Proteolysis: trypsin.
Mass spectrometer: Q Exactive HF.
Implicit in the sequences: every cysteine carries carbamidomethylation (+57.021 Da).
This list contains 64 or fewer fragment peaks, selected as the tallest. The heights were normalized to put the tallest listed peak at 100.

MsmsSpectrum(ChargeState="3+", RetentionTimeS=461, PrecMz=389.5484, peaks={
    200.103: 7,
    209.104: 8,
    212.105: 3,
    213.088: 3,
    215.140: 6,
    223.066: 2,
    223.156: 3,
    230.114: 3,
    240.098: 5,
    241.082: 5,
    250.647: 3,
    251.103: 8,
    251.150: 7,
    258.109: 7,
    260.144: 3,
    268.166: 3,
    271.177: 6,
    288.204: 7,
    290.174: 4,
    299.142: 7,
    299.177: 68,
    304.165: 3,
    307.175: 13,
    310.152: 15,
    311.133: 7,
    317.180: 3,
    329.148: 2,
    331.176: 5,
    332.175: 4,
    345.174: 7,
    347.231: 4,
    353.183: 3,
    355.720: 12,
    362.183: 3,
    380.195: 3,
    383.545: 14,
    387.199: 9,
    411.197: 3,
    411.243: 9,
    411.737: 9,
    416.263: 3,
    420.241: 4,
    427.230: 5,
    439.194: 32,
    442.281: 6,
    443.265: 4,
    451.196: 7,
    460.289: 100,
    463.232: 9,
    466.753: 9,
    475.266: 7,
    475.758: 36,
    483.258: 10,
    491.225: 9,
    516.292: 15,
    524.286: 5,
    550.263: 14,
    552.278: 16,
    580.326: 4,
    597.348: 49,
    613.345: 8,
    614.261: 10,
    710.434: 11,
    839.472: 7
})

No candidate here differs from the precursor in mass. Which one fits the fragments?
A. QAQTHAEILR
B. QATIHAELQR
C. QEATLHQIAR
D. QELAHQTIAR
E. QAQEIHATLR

Answer: E
The matched b and y ions number 4 for A, 2 for B, 2 for C, 2 for D and 9 for E.

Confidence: 99%
Assigned peaks: b_2 200.10; internal HA 209.10; internal TL 215.14; internal IH-28 223.16; internal QE-28 230.11; internal QE-18 240.10; internal IH 251.15; internal QE 258.11; y_2-17 271.18; y_2 288.20; y_5-18^2 290.17; y_5^2 299.18; b_3-18 310.15; b_3-17 311.13; internal AQE 329.15; b_6-18^2 345.17; y_6^2 355.72; internal EIH-18 362.18; internal EIH 380.20; precursor-18^3 383.55; y_7^2 420.24; b_4-18 439.19; y_4-18 442.28; y_4-17 443.27; y_4 460.29; y_8-18^2 475.27; y_8-17^2 475.76; b_5-18 552.28; y_5-17 580.33; y_5 597.35; y_6 710.43; y_7 839.47